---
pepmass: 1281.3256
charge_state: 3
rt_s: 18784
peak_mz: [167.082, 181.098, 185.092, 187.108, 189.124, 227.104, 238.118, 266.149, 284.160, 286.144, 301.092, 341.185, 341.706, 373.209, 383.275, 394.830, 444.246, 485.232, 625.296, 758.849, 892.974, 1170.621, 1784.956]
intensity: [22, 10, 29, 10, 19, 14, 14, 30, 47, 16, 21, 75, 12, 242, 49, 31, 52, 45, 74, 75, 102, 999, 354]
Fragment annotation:
167.082,int(PS-H2O)
185.092,int(PS)
187.108,int(SV)
189.124,y2
227.104,int(PE)
266.149,int(PSV-H2O)
284.160,int(PSV)
341.185,int(PTAA)
373.209,y4
383.275,b3
444.246,y5
892.974,b15++
1170.621,b10
Proposed peptide: RLLPLEAM[Oxidation]ETPEFLQLQNEISSSLSTGQPTAAPSVA
Assignment confidence: 0.60
Precursor neutral mass: 3840.955 Da

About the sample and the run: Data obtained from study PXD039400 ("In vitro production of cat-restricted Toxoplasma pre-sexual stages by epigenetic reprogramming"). Organisms in this study: Homo sapiens and Toxoplasma gondii RH. Sample conditions: strain: RH AP2XII-1 mAID / AP2XI-2 mAID; material: infected human foreskin fibroblast cells; genotype: AP2XII-1 and AP2XI-2 conditional double knockdown (auxin-inducible degron); treatment: indole-3-acetic acid (AP2 depletion); time: 48 h; medium: DMEM with 10% fetal bovine serum. The peptides come from proteins digested with trypsin. Analysis was carried out on Q Exactive HF.